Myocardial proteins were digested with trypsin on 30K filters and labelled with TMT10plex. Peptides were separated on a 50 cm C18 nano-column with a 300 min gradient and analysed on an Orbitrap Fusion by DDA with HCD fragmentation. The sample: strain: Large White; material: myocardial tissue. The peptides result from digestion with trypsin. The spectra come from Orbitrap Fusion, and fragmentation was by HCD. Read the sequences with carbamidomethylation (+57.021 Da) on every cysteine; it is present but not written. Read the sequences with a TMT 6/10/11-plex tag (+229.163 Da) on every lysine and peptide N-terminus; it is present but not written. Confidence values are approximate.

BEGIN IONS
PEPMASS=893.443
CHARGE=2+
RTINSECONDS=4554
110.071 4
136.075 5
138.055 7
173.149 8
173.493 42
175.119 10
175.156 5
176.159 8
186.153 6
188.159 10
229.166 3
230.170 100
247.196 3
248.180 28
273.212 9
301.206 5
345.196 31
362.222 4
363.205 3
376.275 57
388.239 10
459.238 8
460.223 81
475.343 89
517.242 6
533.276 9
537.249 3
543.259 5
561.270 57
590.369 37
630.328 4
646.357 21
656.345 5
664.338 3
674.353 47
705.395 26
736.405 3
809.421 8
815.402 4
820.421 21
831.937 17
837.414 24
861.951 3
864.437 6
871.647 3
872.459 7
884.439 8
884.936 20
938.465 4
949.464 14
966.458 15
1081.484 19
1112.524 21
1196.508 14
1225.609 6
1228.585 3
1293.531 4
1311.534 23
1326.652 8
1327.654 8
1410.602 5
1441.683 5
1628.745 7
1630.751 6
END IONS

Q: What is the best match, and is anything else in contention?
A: DDTIYEDDDVK
How sure: 0.99

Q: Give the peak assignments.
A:
136.08	imm Y
230.17	cleaved tag
345.20	b1
376.28	y1
460.22	b2
475.34	y2
533.28	a3
543.26	b3-H2O
561.27	b3
590.37	y3
646.36	a4
656.35	b4-H2O
674.35	b4
705.40	y4
809.42	a5
820.42	y5
837.41	b5
884.44	precursor-H2O++
884.94	precursor-NH3++
938.47	a6
949.46	y6
966.46	b6
1081.48	b7
1112.52	y7
1196.51	b8
1225.61	y8
1293.53	b9-H2O
1311.53	b9
1326.65	y9
1327.65	y9 isotope
1410.60	b10
1441.68	y10

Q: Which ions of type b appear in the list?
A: b1, b2, b3, b4, b5, b6, b7, b8, b9 and b10.

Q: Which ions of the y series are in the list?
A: y1, y2, y3, y4, y5, y6, y7, y8, y9 and y10.

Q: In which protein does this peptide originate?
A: Cytochrome b-c1 complex subunit 7 (UQCRB, A0A4X1U2M7), residues 35 to 45.

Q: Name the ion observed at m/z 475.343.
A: Peak m/z 475.343 -> y2: the last 2 residues (VK), charge 1+.